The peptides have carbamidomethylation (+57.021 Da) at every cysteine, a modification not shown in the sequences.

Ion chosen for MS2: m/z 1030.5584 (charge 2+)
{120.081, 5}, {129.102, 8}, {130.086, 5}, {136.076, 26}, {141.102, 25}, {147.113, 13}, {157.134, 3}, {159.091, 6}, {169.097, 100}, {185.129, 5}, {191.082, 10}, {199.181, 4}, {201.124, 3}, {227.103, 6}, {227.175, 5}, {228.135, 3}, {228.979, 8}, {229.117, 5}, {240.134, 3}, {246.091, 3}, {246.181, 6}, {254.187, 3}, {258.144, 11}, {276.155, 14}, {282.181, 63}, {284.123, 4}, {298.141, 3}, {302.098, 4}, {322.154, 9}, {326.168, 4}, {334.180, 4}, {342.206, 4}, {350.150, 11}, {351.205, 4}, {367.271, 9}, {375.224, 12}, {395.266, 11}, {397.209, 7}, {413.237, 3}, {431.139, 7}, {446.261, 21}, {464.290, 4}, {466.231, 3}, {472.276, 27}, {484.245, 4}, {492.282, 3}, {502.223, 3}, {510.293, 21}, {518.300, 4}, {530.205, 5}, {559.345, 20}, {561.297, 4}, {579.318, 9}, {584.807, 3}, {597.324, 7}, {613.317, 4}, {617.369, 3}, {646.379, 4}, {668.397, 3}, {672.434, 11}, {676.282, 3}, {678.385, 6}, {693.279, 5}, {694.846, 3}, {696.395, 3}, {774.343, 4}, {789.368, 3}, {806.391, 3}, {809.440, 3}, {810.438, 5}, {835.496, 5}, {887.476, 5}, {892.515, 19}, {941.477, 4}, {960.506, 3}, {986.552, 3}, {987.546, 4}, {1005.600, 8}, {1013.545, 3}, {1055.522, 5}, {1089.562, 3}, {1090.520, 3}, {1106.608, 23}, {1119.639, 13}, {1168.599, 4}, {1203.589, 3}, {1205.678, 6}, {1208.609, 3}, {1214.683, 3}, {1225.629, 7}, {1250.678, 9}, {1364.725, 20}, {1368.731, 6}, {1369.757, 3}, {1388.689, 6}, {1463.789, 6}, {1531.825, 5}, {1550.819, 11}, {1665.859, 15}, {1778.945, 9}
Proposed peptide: PAILDSVNMNLGYILAVEK
Reliability: confident, 99%
Mods: none | Calculated monoisotopic mass: 2059.1024 Da | Precursor mass error: -0.1 ppm | Cleavages seen: 17 of 18 | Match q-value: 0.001 | Measured neutral mass: 2059.102 Da
Ions assigned: 169.097 -> b2 | 282.181 -> b3 | 136.076 -> Imm-Y | 141.102 -> a2 | 446.261 -> y4 | 510.293 -> b5 | 559.345 -> y5 | 1364.725 -> y12 | 892.515 -> y8 | 1665.859 -> y15 | 276.155 -> y2 | 1119.639 -> y10 | 147.113 -> y1 | 375.224 -> y3 | 258.144 -> y2-H2O | 1550.819 -> y14 | 395.266 -> b4 | 672.434 -> y6 | 1250.678 -> y11 | 367.271 -> a4 | 1778.945 -> y16 | 579.318 -> b6-H2O | 129.102 -> y1-H2O | 1005.600 -> y9 | 597.324 -> b6 | 1225.629 -> b12 | 1463.789 -> y13 | 1388.689 -> b13 | 678.385 -> b7-H2O | 227.175 -> internal IL | 229.117 -> internal LD | 130.086 -> y1-NH3 | 810.438 -> b8 | 185.129 -> internal AI | 835.496 -> y7 | 1055.522 -> b10 | 941.477 -> b9 | 199.181 -> internal IL-CO | 1168.599 -> b11 | 342.206 -> internal ILD | 254.187 -> a3 | 1208.609 -> b12-NH3 | 157.134 -> internal AI-CO | 668.397 -> a7 | 201.124 -> internal LD-CO | 696.395 -> b7 | 246.091 -> internal NM | 228.135 -> internal NL | 492.282 -> b5-H2O | 413.237 -> internal AILD

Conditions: Conditions of this sample: organism: Metallosphaera javensis; material: whole cells; treatment: none (host monoculture). enzyme=trypsin. Data were collected with HCD fragmentation on Orbitrap Exploris 480.